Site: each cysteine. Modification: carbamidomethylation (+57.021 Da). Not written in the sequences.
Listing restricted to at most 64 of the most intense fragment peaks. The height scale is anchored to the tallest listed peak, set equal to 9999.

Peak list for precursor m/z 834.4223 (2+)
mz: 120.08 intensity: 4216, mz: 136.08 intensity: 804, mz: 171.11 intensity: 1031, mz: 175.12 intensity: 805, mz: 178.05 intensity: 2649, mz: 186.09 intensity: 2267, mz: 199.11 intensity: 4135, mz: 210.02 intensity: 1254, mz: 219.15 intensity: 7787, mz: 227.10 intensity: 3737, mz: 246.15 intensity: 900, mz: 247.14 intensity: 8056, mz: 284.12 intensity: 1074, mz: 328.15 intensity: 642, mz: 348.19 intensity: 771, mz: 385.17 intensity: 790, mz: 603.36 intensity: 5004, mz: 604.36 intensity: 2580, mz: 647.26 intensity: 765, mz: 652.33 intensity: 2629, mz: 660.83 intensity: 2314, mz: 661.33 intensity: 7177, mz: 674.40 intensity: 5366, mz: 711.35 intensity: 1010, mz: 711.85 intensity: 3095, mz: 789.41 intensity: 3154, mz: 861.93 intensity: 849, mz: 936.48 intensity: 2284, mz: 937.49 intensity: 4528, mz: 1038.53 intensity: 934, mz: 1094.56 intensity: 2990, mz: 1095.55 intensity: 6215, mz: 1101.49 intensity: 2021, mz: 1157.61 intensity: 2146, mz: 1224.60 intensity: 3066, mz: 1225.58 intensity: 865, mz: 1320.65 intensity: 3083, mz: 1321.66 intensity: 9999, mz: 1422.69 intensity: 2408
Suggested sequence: FVTPEGTFDAPLFAR
Certainty: 0.99
Monoisotopic mass: 1666.8355 Da
Precursor error: -3.3 ppm
Share of listed intensity explained: 55%
Bond coverage: 9 of 14
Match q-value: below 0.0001
Protein: Vitamin B12-dependent ribonucleotide reductase (RAM_12180, A0A9R0NUM4)
Protein's organism: Amycolatopsis mediterranei
Observed mass: 1666.830 Da
Order not shown by the fragments: F1-V2, P4-E5, G6-T7, P11-F13
Annotation: 120.08 immonium F, 171.11 internal TP-CO, 175.12 y1, 199.11 internal TP, 219.15 a2, 227.10 internal PE, 246.15 y2, 247.14 b2, 328.15 internal TPE, 348.19 b3, 385.17 internal TPEG, 603.36 y5, 647.26 internal PEGTFD, 652.33 y12-NH3^2, 660.83 y12^2, 674.40 y6, 711.35 y13^2, 789.41 y7, 936.48 y8, 1094.56 y10, 1320.65 y12, 1422.69 b13

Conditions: The origin of the sample is Amycolatopsis mediterranei S699. The digest was prepared with trypsin. Mass spectrometer: Q Exactive.